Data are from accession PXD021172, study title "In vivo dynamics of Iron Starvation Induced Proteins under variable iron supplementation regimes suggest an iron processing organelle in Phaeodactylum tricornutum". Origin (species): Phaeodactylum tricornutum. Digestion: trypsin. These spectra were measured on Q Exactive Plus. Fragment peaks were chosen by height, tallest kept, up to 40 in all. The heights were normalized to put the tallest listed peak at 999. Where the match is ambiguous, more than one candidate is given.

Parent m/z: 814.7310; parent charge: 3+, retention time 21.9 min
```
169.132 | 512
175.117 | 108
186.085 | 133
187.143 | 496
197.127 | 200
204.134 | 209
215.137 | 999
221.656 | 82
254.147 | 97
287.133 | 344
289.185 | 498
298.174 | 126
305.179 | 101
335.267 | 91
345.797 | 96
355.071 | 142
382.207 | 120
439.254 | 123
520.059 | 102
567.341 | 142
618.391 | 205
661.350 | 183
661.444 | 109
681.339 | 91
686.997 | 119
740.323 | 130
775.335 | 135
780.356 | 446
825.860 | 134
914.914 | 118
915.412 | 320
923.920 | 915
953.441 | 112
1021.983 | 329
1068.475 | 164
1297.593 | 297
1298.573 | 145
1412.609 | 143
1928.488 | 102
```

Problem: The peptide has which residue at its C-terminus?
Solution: Lysine [K].

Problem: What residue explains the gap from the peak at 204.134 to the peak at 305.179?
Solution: The residue matching the gap of 101.045 is threonine (T), residue mass 101.048.

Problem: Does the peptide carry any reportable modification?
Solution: Nope.

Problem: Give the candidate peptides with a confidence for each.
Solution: LTGQPVPVTHDGTADANSTTSSTGK
ID confidence: 99%

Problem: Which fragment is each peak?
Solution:
int GQ: 186.085
a2: 187.143
b2-H2O: 197.127
y2: 204.134
b2: 215.137
b3-H2O: 254.147
int TGQ: 287.133
int PVT: 298.174
y3: 305.179
b4-H2O: 382.207
y7: 681.339
y16²⁺: 775.335
y17²⁺: 825.860
y19-H2O²⁺: 914.914
y19-NH3²⁺: 915.412
y19²⁺: 923.920
y10: 953.441
y21²⁺: 1021.983
y11: 1068.475
y14: 1297.593
y15: 1412.609